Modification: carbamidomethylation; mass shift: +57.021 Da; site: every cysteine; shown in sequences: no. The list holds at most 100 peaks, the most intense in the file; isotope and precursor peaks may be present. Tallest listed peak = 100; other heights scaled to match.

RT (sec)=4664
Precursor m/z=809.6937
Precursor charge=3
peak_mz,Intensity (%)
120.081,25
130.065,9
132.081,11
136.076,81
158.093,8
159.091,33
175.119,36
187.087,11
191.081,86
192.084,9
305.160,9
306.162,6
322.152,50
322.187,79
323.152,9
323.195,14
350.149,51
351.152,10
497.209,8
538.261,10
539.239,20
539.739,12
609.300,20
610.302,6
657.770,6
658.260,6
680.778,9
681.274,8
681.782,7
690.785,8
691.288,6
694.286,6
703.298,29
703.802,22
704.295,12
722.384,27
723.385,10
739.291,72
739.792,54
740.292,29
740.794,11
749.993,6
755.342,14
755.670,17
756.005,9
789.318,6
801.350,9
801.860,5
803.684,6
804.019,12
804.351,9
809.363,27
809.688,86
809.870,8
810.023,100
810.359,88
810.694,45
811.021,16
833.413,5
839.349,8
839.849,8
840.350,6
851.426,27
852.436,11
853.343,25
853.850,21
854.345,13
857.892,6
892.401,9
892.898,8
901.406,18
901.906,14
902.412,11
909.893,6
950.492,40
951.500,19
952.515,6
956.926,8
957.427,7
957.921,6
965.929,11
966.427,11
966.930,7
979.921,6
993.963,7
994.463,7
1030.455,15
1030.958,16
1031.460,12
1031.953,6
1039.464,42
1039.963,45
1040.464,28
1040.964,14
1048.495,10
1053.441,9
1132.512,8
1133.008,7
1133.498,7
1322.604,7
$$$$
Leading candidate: YWFESLAGIPCDVEIASEFR with a calcium ion in place of two protons (+37.947 Da); the site is not settled [90%]
Measured neutral mass: 2426.059 Da
Peak identities:
120.08 → F immonium
136.08 → Y immonium
158.09 → y1-NH3
159.09 → W immonium
175.12 → y1
305.16 → y2-NH3
322.15 → a2
322.19 → y2
350.15 → b2
351.15 → b2 13C
538.26 → y4
609.30 → y5
610.30 → y5 13C
680.78 → y11²⁺
681.27 → y11²⁺ 13C
681.78 → y11²⁺ 13C2
722.38 → y6
723.39 → y6 13C
755.34 → y19³⁺
755.67 → y19³⁺ 13C
756.01 → y19³⁺ 13C2
801.35 → y14²⁺
803.68 → parent-H2O³⁺
804.02 → parent-NH3³⁺
804.35 → parent-NH3³⁺ 13C
809.69 → parent³⁺
810.02 → parent³⁺ 13C
810.36 → parent³⁺ 13C2
810.69 → parent³⁺ 13C3
833.41 → y7-H2O
851.43 → y7
852.44 → y7 13C
857.89 → y15²⁺
892.40 → y16-H2O²⁺
892.90 → y16-H2O²⁺ 13C
901.41 → y16²⁺
901.91 → y16²⁺ 13C
902.41 → y16²⁺ 13C2
950.49 → y8
951.50 → y8 13C
956.93 → y17-H2O²⁺
957.43 → y17-H2O²⁺ 13C
957.92 → y17-H2O²⁺ 13C2
965.93 → y17²⁺
966.43 → y17²⁺ 13C
966.93 → y17²⁺ 13C2
1030.46 → y18-H2O²⁺
1030.96 → y18-H2O²⁺ 13C
1031.46 → y18-H2O²⁺ 13C2
1031.95 → y18-H2O²⁺ 13C3
1039.46 → y18²⁺
1039.96 → y18²⁺ 13C
1040.46 → y18²⁺ 13C2
1040.96 → y18²⁺ 13C3
1132.51 → y19²⁺
1133.01 → y19²⁺ 13C

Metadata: Proteins were subjected to digestion with trypsin. Fragment spectra were generated by HCD and measured on Q Exactive HF.